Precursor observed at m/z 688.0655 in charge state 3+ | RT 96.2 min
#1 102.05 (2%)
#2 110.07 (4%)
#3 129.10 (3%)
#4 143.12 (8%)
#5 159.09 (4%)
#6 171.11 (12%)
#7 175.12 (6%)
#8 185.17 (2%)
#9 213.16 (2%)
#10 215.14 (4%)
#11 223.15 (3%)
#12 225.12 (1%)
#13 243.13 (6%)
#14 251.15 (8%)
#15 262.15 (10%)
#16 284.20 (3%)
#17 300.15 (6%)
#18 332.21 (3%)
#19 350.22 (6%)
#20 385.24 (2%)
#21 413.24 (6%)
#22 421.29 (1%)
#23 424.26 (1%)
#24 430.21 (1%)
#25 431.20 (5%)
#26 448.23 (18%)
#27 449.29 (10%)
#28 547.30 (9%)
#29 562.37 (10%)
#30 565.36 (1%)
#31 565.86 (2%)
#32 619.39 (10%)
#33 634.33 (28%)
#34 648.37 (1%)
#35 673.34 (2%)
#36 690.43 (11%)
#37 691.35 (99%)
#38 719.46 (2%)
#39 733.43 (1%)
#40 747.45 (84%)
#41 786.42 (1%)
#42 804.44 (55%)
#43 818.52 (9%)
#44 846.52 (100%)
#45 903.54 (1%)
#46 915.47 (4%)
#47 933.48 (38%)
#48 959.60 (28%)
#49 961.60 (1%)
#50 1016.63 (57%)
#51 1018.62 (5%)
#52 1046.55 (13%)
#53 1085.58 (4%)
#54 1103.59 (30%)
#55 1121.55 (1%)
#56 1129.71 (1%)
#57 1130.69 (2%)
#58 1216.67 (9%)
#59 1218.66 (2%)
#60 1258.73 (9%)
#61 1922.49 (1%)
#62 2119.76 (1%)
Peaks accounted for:
175.12: y_1 +R
262.15: y_2 +S
448.23: y_3 +W
547.30: y_4 +V
634.33: y_5 +S
691.35: y_6 +G
804.44: y_7 +L
933.48: y_8 +E
1046.55: y_9 +L
1103.59: y_10 +G
1216.67: y_11 +I
251.15: b_2 +HL
350.22: b_3 +V
449.29: b_4 +V
562.37: b_5 +I
619.39: b_6 +G
690.43: b_7 +A
747.45: b_8 +G
846.52: b_9 +V
959.60: b_10 +I
1016.63: b_11 +G
1129.71: b_12 +L
565.36: b_12²⁺
431.20: y_3-NH3
673.34: y_6-H2O
786.42: y_7-H2O
915.47: y_8-H2O
1085.58: y_10-H2O
332.21: b_3-H2O
223.15: a_2
421.29: a_4
719.46: a_8
818.52: a_9
143.12: internal IG-CO
171.11: internal IG
185.17: internal LV-CO
213.16: internal LV
215.14: internal LE-CO
225.12: internal LE-H2O
243.13: internal LE
284.20: internal IGL
300.15: internal GLE
413.24: internal IGLE
430.21: internal GSVW
102.05: E immonium
110.07: H immonium
159.09: W immonium
Candidate sequences:
1. HLVVIGAGVIGLELGSVWSR (prob. 0.99)
Modified residues: none
Chemical formula: C95H156N26O25
Monoisotopic mass: 2061.1735 Da
Mass error: +0.6 ppm
Cleavages seen: 18 of 19
From protein: Dihydrolipoyl dehydrogenase (Dld, Q9VVL7)
Protein positions: 211-230
Organism: Drosophila melanogaster
Order not shown by the fragments: H1-L2

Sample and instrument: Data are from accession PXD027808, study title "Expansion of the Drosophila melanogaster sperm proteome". The biological source of the sample is Drosophila melanogaster. The sample was digested using trypsin. Mass spectrometer: Q Exactive.